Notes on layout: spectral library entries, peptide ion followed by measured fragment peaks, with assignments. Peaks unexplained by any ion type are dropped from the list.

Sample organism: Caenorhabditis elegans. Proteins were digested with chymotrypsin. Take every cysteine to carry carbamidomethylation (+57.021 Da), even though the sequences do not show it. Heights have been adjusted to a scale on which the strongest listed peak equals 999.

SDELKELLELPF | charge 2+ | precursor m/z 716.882
203.066 39 b2
263.139 999 y2
332.109 101 b3
353.218 49 int. ELK-H2O
371.229 42 int. ELK
456.246 209 b8-NH3++
485.263 45 int. ELLE
684.323 51 b6-H2O
702.333 63 b6
815.417 116 b7
928.502 70 b8
1057.551 43 b9
Match probability: 99%

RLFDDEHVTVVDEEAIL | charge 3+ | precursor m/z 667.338
173.092 74 int. EA-CO
183.113 51 int. VT-H2O
201.087 51 int. EA
201.123 128 int. VT
217.082 74 int. DE-CO
239.114 59 int. EH-CO
245.077 89 int. DE
245.186 138 y2
259.093 63 int. EE
267.109 58 int. EH
330.130 51 int. EEA
374.120 66 int. DEE
443.215 84 int. VVDE
532.288 163 b4
647.320 210 b5
704.847 50 b12-H2O++
769.864 52 b13-NH3++
776.359 239 b6
913.418 933 b7
984.496 88 a8
1012.488 637 b8
1095.526 995 b9-H2O
1113.534 999 b9
1184.609 230 a10
1194.593 948 b10-H2O
1212.604 533 b10
1311.672 375 b11
1426.698 959 b12
1555.742 508 b13
1684.785 327 b14
1755.818 105 b15
Match probability: 99%

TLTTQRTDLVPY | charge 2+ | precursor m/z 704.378
136.076 29 imm Y
182.081 41 y1
187.144 110 a2
215.139 48 b2
279.134 999 y2
459.239 16 b8++
701.395 17 b6
899.458 21 b8-H2O
917.469 539 b8
1002.554 40 a9
1012.541 20 b9-H2O
1030.553 490 b9
1092.563 17 y9
1101.626 581 a10
1111.607 16 b10-H2O
1129.621 474 b10
1193.613 57 y10
Match probability: 98%

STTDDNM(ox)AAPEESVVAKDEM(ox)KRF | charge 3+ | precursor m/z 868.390
161.092 146 a2
171.076 155 b2-H2O
189.087 244 b2
272.124 126 b3-H2O
298.140 88 int. APE
332.109 94 int. TDD
345.105 92 int. DDN
356.146 467 int. PEE
377.112 82 int. DNM(ox)
427.185 103 int. APEE
443.178 221 int. PEES
446.154 85 int. TDDN
492.140 86 int. DDNM(ox)
520.766 88 y8++
542.247 164 int. PEESV
597.320 77 y4
641.315 144 int. PEESVV
662.364 195 y5-CH4SO
726.360 196 y5
763.260 84 b7-H2O
777.392 235 y6-CH4SO
831.917 103 y14-H2O++
905.484 265 y7-CH4SO
969.486 242 y7
976.524 550 y8-CH4SO
1040.522 535 y8
1075.593 557 y9-CH4SO
1139.592 492 y9
1174.656 142 y10-CH4SO
1261.693 331 y11-CH4SO
1325.690 162 y11
1390.729 117 y12-CH4SO
1454.735 192 y12
1519.779 115 y13-CH4SO
1616.833 999 y14-CH4SO
1680.829 875 y14
1687.860 170 y15-CH4SO
1751.869 219 y15
1822.898 138 y16
Match probability: 99%